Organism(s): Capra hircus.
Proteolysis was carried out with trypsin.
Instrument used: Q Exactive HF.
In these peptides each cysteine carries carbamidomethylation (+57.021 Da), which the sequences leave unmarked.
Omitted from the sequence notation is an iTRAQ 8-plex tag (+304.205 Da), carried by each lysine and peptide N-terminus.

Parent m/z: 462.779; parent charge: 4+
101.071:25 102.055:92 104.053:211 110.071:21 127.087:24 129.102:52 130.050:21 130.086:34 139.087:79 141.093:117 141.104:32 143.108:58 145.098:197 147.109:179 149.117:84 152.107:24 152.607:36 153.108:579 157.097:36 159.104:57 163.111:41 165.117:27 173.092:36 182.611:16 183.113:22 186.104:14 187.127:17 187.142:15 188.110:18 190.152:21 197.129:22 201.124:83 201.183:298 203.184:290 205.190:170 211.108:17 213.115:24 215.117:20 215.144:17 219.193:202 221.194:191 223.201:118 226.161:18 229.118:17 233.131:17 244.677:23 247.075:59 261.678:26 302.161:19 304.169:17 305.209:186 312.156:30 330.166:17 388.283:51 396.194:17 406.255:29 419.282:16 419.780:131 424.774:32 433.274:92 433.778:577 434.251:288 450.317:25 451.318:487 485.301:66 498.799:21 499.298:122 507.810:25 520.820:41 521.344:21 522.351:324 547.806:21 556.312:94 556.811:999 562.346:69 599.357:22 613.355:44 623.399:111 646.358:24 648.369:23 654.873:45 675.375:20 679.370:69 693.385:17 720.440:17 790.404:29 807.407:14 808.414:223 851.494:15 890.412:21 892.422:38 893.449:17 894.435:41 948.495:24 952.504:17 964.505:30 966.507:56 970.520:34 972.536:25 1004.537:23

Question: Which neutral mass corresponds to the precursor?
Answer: Applying (m/z − 1.00728) × 4 yields 1847.087 Da.

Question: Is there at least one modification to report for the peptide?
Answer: No, there is none to report.

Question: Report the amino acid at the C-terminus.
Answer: Lysine, i.e. K.

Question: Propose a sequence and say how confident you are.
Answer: EKMDLTAK
ID confidence: confident

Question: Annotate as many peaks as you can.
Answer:
102.06: E immonium
104.05: M immonium
226.16: y1++
261.68: y2++
305.21: tag ion
312.16: int(DLT-H2O)
330.17: int(DLT)
406.26: a1
424.77: b2-H2O++
433.78: b2++
434.25: b1
451.32: y1
499.30: b3++
522.35: y2
547.81: b4-H2O++
556.81: b4++
613.36: b5++
623.40: y3
654.87: b6-H2O++
679.37: int(KMD)

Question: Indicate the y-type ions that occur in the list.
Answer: y1, y2 and y3.

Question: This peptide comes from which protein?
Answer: Malate dehydrogenase (MDH1, A0A452EQW7), residues 311 to 318; the same sequence is also encoded elsewhere (other genes: 1).

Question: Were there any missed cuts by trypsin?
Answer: Yes; the enzyme missed 1, after K2.